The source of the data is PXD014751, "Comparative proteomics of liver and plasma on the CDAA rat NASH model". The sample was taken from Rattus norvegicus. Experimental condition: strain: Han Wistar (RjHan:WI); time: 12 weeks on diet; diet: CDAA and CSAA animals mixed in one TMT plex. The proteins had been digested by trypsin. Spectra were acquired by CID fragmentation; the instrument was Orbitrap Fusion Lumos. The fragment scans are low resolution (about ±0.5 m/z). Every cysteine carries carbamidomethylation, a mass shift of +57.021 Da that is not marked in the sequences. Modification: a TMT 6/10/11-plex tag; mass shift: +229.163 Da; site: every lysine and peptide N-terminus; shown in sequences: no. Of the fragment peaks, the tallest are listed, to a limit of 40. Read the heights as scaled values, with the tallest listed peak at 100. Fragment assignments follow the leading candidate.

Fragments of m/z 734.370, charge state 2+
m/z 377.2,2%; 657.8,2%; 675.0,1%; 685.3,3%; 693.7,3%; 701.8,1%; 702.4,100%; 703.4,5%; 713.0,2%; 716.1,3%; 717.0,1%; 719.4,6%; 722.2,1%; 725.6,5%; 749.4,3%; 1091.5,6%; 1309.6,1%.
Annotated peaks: no assignments
Sequence: not identified
Observed mass: 1466.725 Da